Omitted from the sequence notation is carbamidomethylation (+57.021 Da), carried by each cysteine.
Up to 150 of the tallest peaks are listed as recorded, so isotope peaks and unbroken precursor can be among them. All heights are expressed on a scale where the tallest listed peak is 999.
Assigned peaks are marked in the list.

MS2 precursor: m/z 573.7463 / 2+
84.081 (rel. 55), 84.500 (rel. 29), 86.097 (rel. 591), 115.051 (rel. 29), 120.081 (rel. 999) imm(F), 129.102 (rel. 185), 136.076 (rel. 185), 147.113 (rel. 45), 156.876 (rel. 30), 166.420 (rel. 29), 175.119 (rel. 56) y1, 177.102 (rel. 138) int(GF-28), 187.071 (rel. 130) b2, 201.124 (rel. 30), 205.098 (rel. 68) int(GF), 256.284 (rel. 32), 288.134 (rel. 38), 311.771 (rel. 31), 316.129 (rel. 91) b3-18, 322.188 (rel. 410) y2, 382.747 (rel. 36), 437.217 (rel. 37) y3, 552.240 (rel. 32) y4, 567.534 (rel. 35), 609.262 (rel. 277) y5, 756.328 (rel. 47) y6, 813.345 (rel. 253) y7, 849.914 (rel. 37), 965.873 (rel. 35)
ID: EGFGFGDDFR
Chance of being right: 99%
Modifications: none
Theoretical neutral mass: 1145.4778 Da
Mass error: +0.2 ppm
Share of listed intensity explained: 64%
Organism: Nitrososphaera viennensis
Neutral mass: 1145.478 Da

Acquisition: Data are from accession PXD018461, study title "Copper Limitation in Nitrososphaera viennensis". Material from Nitrososphaera viennensis EN76 was analysed. Enzyme used for proteolysis: trypsin. MS instrument: Q Exactive Plus. Fragment peaks have been charge-reduced to 1+ wherever their charge could be determined.